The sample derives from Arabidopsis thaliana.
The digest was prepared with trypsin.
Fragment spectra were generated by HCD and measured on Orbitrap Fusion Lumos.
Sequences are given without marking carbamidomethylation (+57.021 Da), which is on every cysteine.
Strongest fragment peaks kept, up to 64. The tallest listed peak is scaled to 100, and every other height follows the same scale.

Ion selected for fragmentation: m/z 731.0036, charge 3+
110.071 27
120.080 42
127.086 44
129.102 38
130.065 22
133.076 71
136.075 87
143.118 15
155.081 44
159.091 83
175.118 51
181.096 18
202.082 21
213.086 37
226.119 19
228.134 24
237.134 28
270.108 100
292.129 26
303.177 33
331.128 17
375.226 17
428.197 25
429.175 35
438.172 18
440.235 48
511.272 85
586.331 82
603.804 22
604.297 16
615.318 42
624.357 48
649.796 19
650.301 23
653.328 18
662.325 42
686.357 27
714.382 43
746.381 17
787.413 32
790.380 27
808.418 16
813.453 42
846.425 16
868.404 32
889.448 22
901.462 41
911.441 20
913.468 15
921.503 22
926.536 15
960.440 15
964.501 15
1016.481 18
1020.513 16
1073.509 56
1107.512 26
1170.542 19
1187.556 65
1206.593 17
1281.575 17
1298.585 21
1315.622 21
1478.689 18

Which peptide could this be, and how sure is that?
1) GPDWSGLYQNGDNYLAHQR: confident, 99%

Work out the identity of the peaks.
immonium H 110.071, a(2) 127.086, immonium Y 136.075, b(2) 155.081, immonium W 159.091, y(1) 175.118, int(PD) 213.086, b(3) 270.108, int(YQ) 292.129, y(2) 303.177, b(4)-H2O 438.172, y(3) 440.235, y(4) 511.272, y(5) 624.357, y(11)-NH3++ 649.796, y(11)-NH3++ M+1 650.301, y(6) 787.413, y(15)++ 868.404, y(7) 901.462, y(8) 1016.481, y(9) 1073.509, y(10) 1187.556, y(11)-NH3 1298.585, y(11) 1315.622, y(12) 1478.689

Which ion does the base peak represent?
The peak at m/z 270.108 is the ion b(3), which here means the first 3 residues (GPD), charge 1+.

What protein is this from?
Asparagine synthetase [glutamine-hydrolyzing] 1 (ASN1, P49078), residues 32 to 50 (other genes whose proteins hold it: 3).

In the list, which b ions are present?
b2 and b3.

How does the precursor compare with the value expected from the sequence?
With a calculated m/z of 731.0032, the error comes to +0.5 ppm.